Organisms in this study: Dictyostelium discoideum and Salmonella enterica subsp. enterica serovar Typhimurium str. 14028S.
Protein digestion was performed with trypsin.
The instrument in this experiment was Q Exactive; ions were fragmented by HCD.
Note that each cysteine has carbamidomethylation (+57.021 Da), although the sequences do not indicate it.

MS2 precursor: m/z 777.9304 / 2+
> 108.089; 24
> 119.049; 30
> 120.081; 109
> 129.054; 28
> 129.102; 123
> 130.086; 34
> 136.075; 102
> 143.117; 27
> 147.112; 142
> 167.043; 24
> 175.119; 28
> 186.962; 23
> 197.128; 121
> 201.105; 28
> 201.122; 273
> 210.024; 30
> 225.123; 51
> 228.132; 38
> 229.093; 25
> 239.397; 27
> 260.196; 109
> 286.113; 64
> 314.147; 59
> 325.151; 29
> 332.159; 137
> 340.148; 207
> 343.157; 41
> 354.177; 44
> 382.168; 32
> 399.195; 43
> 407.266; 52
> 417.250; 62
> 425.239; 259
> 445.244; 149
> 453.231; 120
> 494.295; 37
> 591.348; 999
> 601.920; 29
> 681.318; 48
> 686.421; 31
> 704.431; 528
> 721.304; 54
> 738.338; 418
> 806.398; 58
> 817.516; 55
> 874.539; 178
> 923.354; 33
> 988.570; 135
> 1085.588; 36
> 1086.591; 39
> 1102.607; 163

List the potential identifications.
[-17.0265]-QIDINNGILPSFLK [99%]

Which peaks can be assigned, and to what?
147.112: y1 +K, 260.196: y2 +L, 407.266: y3 +F, 494.295: y4 +S, 591.348: y5 +P, 704.431: y6 +L, 817.516: y7 +I, 874.539: y8 +G, 988.570: y9 +N, 225.123: b2 +[-17.0265]-QI, 340.148: b3 +D, 453.231: b4 +I, 681.318: b6 +NN, 738.338: b7 +G, 129.102: y1-H2O, 130.086: y1-NH3, 686.421: y6-H2O, 1085.588: y10-NH3, 197.128: a2, 425.239: a4, 228.132: internal-IN, 229.093: internal-NN, 286.113: internal-NNG, 314.147: internal-PSF-H2O, 332.159: internal-PSF, 343.157: internal-DIN, 399.195: internal-INNG, 445.244: internal-LPSF, 120.081: imm F, 1086.591: y10-NH3 13C

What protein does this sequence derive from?
Malate synthase (masA, Q8T2K9, Dictyostelium discoideum), residues 49 to 62.

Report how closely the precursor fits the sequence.
The error is +0.6 ppm, given a calculated m/z of 777.9299.